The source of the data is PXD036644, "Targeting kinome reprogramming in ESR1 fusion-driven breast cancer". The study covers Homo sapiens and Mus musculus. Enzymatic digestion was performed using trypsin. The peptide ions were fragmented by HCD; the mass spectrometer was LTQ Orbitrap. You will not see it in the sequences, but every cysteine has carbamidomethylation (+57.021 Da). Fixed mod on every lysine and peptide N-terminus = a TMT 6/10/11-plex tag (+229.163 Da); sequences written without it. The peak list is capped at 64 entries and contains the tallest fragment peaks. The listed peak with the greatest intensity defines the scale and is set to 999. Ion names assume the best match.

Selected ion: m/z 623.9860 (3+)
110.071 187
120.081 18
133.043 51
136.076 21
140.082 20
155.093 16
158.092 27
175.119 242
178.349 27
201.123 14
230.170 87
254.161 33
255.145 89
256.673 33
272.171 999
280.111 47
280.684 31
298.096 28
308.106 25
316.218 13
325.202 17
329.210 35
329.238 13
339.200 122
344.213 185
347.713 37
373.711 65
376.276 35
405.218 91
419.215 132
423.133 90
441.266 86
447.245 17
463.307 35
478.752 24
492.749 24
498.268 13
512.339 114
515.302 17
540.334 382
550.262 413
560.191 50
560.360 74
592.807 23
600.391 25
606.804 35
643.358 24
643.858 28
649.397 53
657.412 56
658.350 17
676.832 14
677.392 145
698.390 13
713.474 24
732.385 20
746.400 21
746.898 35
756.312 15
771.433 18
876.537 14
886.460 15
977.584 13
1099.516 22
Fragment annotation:
- y1, 175.119
- y2, 272.171
- y6, 658.350
- y7, 771.433
- y8, 886.460
- b1, 344.213
- b2, 441.266
- b3, 540.334
- b4, 677.392
- b4++, 339.200
- b5++, 419.215
- b6++, 492.749
- b7, 1099.516
- b7++, 550.262
- b8++, 606.804
- y1-NH3, 158.092
- y2-H2O, 254.161
- y2-NH3, 255.145
- b10-H2O++, 676.832
- a1, 316.218
- a3, 512.339
- a4, 649.397
- int SL, 201.123
- int CF-CO, 280.111
- int HC, 298.096
- int CF, 308.106
- int CFD, 423.133
- int HCFD, 560.191
- int PVHCFD, 756.312
- H immonium, 110.071
- F immonium, 120.081
- C(cam) immonium, 133.043
- whole tag, 230.170
Interpretation: NPVHCFDLASLDPR
Certainty: 99%
Modifications: only the fixed ones; Elemental formula: C79[13C]4H129N22[15N]O24S; Theoretical neutral mass: 1868.9406 Da; Intensity explained: 81%; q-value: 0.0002; Precursor neutral mass: 1868.936 Da